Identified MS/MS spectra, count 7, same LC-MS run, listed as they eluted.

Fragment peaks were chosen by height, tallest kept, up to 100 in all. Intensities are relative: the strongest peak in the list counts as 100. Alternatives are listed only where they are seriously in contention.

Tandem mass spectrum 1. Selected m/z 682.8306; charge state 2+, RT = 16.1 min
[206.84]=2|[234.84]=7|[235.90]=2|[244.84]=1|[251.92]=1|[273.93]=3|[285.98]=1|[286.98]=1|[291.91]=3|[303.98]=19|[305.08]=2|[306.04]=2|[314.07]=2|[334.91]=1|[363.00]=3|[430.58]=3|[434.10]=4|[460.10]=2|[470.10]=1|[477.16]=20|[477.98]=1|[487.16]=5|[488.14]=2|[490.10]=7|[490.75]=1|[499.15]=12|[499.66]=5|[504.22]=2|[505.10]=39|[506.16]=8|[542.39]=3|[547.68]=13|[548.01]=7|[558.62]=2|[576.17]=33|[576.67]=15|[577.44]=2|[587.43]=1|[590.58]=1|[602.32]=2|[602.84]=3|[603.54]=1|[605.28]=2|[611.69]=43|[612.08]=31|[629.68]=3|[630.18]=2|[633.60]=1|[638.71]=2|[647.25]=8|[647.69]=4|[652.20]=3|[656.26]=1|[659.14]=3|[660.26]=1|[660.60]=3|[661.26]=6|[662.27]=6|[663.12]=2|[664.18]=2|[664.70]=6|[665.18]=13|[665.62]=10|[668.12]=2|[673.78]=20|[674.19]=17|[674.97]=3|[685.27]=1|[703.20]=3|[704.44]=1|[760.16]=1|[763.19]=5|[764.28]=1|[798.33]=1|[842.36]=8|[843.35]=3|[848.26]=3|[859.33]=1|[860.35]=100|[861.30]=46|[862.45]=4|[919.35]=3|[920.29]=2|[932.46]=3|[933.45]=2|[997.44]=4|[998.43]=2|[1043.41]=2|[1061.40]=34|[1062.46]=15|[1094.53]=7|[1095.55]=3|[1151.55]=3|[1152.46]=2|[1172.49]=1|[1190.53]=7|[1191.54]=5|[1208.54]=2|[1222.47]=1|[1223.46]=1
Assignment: AAAGPHPTGTAEER 0.99
Formula: C56H89N19O21 | Error: -1.0 ppm | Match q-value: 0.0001 | Observed mass: 1363.647 Da
Matched peaks: 303.98 y2, 430.58 y8²⁺, 477.16 a6, 499.15 y9²⁺, 504.22 y4, 505.10 b6, 506.16 b6 isotope, 547.68 y10²⁺, 576.17 y11²⁺, 602.32 b7, 605.28 y5, 611.69 y12²⁺, 647.25 y13²⁺, 662.27 y6, 663.12 y6 isotope, 673.78 prec-H2O²⁺, 703.20 b8, 763.19 y7, 764.28 y7 isotope, 842.36 y8-H2O, 860.35 y8, 932.46 b11, 933.45 b11 isotope, 997.44 y9, 998.43 y9 isotope, 1061.40 b12, 1062.46 b12 isotope, 1094.53 y10, 1095.55 y10 isotope, 1151.55 y11, 1152.46 y11 isotope, 1190.53 b13, 1191.54 b13 isotope

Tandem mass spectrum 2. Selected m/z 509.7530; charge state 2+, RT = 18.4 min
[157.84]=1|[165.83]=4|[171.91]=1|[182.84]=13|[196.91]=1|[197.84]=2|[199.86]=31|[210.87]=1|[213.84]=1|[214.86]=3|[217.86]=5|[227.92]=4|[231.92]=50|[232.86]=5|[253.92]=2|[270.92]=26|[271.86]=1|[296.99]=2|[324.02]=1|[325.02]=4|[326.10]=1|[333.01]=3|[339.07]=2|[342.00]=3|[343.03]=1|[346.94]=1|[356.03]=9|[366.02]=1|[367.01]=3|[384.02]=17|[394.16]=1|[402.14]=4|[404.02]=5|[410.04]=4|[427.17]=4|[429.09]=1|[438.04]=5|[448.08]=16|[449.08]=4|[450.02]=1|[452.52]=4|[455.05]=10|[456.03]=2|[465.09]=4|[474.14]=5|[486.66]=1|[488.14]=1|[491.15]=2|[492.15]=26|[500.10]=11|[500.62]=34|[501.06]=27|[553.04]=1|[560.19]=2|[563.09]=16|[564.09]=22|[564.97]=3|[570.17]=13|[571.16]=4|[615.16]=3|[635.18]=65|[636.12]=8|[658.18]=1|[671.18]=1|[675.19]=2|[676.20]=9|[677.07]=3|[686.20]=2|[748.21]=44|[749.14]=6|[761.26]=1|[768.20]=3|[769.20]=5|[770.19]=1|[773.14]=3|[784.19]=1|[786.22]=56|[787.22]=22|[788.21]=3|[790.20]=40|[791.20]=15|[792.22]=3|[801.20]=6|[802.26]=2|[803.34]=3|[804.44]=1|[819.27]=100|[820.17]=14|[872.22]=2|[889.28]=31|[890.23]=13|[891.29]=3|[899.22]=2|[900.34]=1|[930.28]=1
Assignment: AQAIAC[Carbamidomethyl]ADAK 0.99
Formula: C41H71N13O15S | Error: +0.1 ppm | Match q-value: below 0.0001 | Observed mass: 1017.491 Da
Matched peaks: 182.84 b2-NH3, 199.86 b2, 217.86 y2, 270.92 b3, 333.01 y3, 356.03 a4, 367.01 b4-NH3, 384.02 b4, 404.02 y4, 410.04 y8²⁺, 438.04 b5-NH3, 455.05 b5, 456.03 b5 isotope, 474.14 y9²⁺, 500.62 prec-H2O²⁺, 564.09 y5, 564.97 y5 isotope, 615.16 b6, 635.18 y6, 636.12 y6 isotope, 686.20 b7, 748.21 y7, 749.14 y7 isotope, 819.27 y8, 820.17 y8 isotope, 872.22 b9

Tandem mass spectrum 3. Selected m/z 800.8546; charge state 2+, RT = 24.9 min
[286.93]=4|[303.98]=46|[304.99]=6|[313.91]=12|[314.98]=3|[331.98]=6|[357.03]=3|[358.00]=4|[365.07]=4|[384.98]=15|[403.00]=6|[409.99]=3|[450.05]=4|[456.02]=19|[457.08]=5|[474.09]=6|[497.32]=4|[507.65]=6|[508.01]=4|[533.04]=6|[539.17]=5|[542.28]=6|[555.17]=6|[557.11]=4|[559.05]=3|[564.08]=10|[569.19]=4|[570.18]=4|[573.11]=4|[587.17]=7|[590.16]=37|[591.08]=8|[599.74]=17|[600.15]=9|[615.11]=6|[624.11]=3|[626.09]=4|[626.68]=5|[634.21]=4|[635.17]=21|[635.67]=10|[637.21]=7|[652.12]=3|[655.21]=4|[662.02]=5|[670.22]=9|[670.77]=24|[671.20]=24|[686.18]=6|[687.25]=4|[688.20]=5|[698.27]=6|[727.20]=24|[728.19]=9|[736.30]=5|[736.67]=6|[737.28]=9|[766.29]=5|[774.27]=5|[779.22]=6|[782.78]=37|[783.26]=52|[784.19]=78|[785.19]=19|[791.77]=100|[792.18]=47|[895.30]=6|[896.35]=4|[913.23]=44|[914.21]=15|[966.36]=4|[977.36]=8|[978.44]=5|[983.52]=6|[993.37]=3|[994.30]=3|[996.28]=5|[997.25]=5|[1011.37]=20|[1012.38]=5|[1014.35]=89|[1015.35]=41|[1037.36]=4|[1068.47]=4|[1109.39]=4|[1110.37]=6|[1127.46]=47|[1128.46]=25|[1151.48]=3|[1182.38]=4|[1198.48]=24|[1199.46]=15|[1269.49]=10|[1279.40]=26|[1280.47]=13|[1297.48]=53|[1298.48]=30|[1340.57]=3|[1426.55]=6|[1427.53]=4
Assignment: EMAAALTEGHGNDER 0.99
Formula: C63H101N21O26S | Error: -0.1 ppm | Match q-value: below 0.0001 | Observed mass: 1599.695 Da
Matched peaks: 303.98 y2 or a3, 313.91 b3-H2O, 331.98 b3, 384.98 b4-H2O, 403.00 b4, 456.02 b5-H2O, 474.09 b5, 507.65 y9²⁺, 533.04 y4, 564.08 y10²⁺, 569.19 b6-H2O, 573.11 y5-NH3, 587.17 b6, 590.16 y5, 591.08 y5 isotope, 599.74 y11²⁺, 635.17 y12²⁺, 670.22 b7-H2O, 670.77 y13²⁺, 688.20 b7, 727.20 y6, 728.19 y6 isotope, 736.30 y14²⁺, 766.29 y7-H2O, 784.19 y7, 785.19 y7 isotope, 791.77 prec-H2O²⁺, 895.30 y8-H2O, 913.23 y8, 914.21 y8 isotope, 993.37 b10-H2O, 996.28 y9-H2O, 1011.37 b10, 1012.38 b10 isotope, 1014.35 y9, 1015.35 y9 isotope, 1068.47 b11, 1109.39 y10-H2O, 1110.37 y10-NH3, 1127.46 y10, 1128.46 y10 isotope, 1182.38 b12, 1198.48 y11, 1199.46 y11 isotope, 1269.49 y12, 1279.40 b13-H2O, 1297.48 b13, 1298.48 b13 isotope, 1340.57 y13, 1426.55 b14, 1427.53 b14 isotope

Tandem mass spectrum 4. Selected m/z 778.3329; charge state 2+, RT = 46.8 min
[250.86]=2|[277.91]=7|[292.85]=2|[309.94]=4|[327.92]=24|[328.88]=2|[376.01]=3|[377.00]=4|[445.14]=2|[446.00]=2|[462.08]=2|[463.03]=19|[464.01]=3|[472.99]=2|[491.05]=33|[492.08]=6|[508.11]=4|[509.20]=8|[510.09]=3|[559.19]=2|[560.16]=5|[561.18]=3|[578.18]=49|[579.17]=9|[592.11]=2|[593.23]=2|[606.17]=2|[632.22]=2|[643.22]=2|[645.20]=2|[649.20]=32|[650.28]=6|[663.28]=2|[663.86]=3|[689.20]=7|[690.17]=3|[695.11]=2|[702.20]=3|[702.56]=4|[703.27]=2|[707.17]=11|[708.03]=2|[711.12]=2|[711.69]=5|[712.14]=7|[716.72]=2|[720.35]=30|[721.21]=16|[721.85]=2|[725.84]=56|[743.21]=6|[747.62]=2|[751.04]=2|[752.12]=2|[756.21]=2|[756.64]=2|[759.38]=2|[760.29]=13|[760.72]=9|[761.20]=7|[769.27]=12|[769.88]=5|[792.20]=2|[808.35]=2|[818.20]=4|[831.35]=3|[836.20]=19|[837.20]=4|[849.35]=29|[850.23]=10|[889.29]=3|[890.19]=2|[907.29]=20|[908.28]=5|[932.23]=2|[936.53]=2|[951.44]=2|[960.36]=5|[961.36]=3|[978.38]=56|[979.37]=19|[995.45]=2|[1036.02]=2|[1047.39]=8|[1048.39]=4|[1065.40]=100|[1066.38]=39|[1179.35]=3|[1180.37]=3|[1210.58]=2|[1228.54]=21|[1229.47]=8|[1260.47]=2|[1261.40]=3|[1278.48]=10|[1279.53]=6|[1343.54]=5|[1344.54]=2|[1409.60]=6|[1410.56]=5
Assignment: DPDYSEEAASNVMK 0.99
Formula: C64H98N16O27S | Error: +0.3 ppm | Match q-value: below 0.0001 | Observed mass: 1554.651 Da
Matched peaks: 309.94 b3-H2O, 327.92 b3, 377.00 y3, 463.03 a4, 491.05 b4 or y4, 578.18 y5 or b5, 632.22 y6-NH3, 649.20 y6, 650.28 y6 isotope, 689.20 b6-H2O, 702.20 y7-H2O, 707.17 b6, 708.03 b6 isotope, 720.35 y7, 721.21 y7 isotope, 769.27 prec-H2O²⁺, 818.20 b7-H2O, 831.35 y8-H2O, 836.20 b7, 837.20 b7 isotope, 849.35 y8, 850.23 y8 isotope, 889.29 b8-H2O, 890.19 b8-H2O isotope, 907.29 b8, 908.28 b8 isotope, 978.38 y9, 979.37 y9 isotope, 1047.39 y10-H2O or b10-H2O, 1065.40 y10, 1066.38 y10 isotope, 1179.35 b11, 1228.54 y11, 1229.47 y11 isotope, 1260.47 b12-H2O, 1261.40 b12-NH3, 1278.48 b12, 1279.53 b12 isotope, 1343.54 y12, 1344.54 y12 isotope, 1409.60 b13, 1410.56 b13 isotope

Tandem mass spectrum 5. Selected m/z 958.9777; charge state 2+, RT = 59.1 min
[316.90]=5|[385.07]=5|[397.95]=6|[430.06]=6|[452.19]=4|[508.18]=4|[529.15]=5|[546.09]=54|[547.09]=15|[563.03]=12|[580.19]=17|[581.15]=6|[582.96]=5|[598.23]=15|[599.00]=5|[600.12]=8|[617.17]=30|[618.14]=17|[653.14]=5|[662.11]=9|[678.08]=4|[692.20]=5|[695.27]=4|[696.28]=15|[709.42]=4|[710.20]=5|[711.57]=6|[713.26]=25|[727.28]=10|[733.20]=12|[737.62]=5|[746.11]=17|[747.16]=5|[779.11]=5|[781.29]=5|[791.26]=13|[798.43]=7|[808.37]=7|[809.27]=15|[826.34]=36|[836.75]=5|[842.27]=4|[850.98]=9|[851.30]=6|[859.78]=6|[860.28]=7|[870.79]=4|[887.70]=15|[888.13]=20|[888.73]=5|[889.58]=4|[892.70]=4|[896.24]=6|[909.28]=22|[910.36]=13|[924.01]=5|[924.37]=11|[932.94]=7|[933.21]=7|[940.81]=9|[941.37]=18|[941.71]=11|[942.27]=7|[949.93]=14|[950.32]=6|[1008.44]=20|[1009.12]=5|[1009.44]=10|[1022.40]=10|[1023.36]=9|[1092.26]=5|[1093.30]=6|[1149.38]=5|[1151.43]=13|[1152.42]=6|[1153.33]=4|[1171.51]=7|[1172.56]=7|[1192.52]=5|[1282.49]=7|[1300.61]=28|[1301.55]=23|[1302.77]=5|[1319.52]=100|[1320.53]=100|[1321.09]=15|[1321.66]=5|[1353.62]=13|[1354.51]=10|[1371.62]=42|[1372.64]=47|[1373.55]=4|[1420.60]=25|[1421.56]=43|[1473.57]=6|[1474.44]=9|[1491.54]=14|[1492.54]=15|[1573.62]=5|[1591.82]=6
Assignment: VVQVATPAEIYEAPNC[Carbamidomethyl]R 0.99
Formula: C83H133N23O27S | Error: -2.8 ppm | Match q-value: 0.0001 | Observed mass: 1915.941 Da
Matched peaks: 529.15 y4-NH3, 546.09 y4, 547.09 y4 isotope, 580.19 b6-H2O, 598.23 b6, 600.12 y5-NH3, 617.17 y5, 695.27 b7, 746.11 y6 or y13²⁺, 850.98 y15-H2O²⁺, 859.78 y15²⁺, 909.28 y7, 910.36 y7 isotope, 949.93 prec-H2O²⁺, 1008.44 b10, 1022.40 y8, 1151.43 y9, 1152.42 y9 isotope, 1171.51 b11, 1282.49 b12-H2O, 1300.61 b12, 1301.55 b12 isotope, 1319.52 y11, 1320.53 y11 isotope, 1353.62 b13-H2O, 1354.51 b13-H2O isotope, 1371.62 b13, 1420.60 y12, 1473.57 y13-H2O, 1491.54 y13, 1492.54 y13 isotope, 1573.62 y14-NH3

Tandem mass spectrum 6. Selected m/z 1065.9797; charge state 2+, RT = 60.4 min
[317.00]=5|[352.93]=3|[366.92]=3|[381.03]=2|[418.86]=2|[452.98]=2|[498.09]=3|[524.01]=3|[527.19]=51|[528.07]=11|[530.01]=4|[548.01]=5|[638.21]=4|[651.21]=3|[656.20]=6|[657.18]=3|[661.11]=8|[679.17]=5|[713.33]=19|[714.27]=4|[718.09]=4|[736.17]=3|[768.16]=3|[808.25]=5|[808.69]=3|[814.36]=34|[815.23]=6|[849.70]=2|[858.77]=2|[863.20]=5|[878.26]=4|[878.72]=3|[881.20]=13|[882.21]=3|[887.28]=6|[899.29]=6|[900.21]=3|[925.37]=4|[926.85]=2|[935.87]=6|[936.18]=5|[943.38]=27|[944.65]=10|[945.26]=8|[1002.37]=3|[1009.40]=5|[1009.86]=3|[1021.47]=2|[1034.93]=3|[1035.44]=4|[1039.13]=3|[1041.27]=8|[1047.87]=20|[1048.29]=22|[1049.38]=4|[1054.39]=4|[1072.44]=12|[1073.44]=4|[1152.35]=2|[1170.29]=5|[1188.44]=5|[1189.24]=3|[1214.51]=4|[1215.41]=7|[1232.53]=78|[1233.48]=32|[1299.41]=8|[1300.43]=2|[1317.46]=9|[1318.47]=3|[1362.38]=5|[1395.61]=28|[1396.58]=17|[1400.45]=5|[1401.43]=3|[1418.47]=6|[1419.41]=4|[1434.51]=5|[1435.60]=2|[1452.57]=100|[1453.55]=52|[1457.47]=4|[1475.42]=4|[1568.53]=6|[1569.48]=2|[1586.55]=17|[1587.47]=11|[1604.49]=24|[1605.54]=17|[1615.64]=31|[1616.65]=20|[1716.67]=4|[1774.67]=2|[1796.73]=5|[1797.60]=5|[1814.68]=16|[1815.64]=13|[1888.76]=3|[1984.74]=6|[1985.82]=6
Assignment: IEDGTYGYC[Carbamidomethyl]EETGEPIGLK 0.99
Formula: C92H139N21O35S | Error: -0.7 ppm | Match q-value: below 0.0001 | Observed mass: 2129.945 Da
Matched peaks: 317.00 y3, 498.09 b5-H2O, 527.19 y5, 528.07 y5 isotope, 638.21 y6-H2O, 651.21 a6, 656.20 y6, 657.18 y6 isotope, 661.11 b6-H2O, 679.17 b6, 713.33 y7, 714.27 y7 isotope, 736.17 b7, 808.25 y14²⁺, 814.36 y8, 815.23 y8 isotope, 858.77 y15²⁺, 881.20 b8-H2O, 882.21 b8-H2O isotope, 887.28 y16²⁺, 899.29 b8, 900.21 b8 isotope, 925.37 y9-H2O, 943.38 y9, 944.65 y17²⁺, 1009.40 y18²⁺, 1041.27 b9-H2O, 1054.39 y10-H2O, 1072.44 y10, 1073.44 y10 isotope, 1170.29 b10-H2O, 1188.44 b10, 1189.24 b10 isotope, 1214.51 y11-H2O, 1215.41 y11-NH3, 1232.53 y11, 1233.48 y11 isotope, 1299.41 b11-H2O, 1300.43 b11-H2O isotope, 1317.46 b11, 1318.47 b11 isotope, 1395.61 y12, 1396.58 y12 isotope, 1400.45 b12-H2O, 1401.43 b12-H2O isotope, 1418.47 b12, 1419.41 b12 isotope, 1434.51 y13-H2O, 1452.57 y13, 1453.55 y13 isotope, 1457.47 b13-H2O, 1475.42 b13, 1586.55 b14-H2O, 1587.47 b14-H2O isotope, 1604.49 b14, 1605.54 b14 isotope, 1615.64 y14, 1616.65 y14 isotope, 1716.67 y15, 1796.73 b16-H2O, 1797.60 b16-H2O isotope, 1814.68 b16, 1815.64 b16 isotope, 1888.76 y17, 1984.74 b18, 1985.82 b18 isotope

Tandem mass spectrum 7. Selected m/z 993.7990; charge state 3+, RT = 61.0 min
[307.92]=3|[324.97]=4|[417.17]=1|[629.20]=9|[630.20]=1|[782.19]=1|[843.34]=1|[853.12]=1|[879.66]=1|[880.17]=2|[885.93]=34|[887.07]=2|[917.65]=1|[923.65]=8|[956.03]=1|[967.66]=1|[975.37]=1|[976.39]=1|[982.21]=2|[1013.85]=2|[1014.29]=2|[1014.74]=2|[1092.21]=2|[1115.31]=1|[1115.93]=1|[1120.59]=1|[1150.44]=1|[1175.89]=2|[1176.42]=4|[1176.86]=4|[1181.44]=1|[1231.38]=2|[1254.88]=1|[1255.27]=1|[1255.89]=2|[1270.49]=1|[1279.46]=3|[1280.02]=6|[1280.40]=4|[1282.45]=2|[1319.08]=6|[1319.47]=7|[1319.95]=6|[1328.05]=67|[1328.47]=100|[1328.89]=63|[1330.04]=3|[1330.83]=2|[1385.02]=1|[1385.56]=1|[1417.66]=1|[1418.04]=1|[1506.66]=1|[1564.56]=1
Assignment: NPIPPTMWSYNDAVQDDKYDPDAAKK 0.90
Formula: C132H195N33O44S | Error: -0.2 ppm | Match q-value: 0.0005 | Observed mass: 2978.375 Da
Matched peaks: 324.97 b3, 629.20 y6, 630.20 y6 isotope, 885.93 y23³⁺, 923.65 y24³⁺, 1176.42 b20²⁺, 1280.02 y22²⁺, 1319.08 y23-H2O²⁺, 1328.47 y23²⁺

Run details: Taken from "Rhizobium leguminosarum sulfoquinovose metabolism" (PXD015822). Taxon: Rhizobium cf. leguminosarum. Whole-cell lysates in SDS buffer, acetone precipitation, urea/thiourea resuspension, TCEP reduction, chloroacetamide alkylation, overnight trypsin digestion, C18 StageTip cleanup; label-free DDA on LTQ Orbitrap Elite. Sample conditions: material: whole cell lysate; treatment: sulfoquinovose. The protease used was trypsin. Spectra were recorded on LTQ Orbitrap Elite using CID fragmentation. Fragment masses are of low resolution, good to about 0.5 m/z.